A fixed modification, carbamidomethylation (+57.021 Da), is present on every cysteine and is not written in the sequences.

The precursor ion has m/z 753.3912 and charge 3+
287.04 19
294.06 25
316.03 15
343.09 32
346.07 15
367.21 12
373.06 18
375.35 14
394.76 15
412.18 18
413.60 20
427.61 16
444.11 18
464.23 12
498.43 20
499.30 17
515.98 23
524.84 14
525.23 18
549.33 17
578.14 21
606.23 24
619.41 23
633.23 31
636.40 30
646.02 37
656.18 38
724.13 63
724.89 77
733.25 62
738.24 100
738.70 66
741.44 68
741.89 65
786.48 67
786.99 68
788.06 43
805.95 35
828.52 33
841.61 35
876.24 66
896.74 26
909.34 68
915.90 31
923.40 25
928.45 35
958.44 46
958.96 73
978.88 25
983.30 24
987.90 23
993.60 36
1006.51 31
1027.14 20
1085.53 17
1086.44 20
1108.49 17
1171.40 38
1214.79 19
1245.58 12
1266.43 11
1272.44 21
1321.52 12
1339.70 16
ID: SVEEASNAM(ox)ALDGIILEGVPVK (90%)
Mods: oxidation on M9; Molecular formula: C97H164N24O35S; Theoretical neutral mass: 2257.1512 Da; Precursor mass error: +0.3 ppm; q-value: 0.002; Residues the ladder does not order: V2-E3, E4-S6, N7-A10, L11-G13, L16-G18, P20-K22
What each peak is: 316.03 b3, 343.09 y3, 646.02 b13²⁺, 741.44 y7, 828.52 y16²⁺, 909.34 b18²⁺, 958.96 b19²⁺, 1006.51 b10, 1086.44 y21²⁺

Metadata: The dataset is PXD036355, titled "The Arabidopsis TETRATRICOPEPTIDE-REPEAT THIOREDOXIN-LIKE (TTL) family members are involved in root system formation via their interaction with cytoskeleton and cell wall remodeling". The sample was sourced from Arabidopsis thaliana. Experimental condition: material: seedlings (2-week-old); extract: anti-GFP immunoprecipitate. The digesting enzyme was trypsin. These spectra were measured on Orbitrap Fusion. Fragment masses are of low resolution, good to about 0.5 m/z.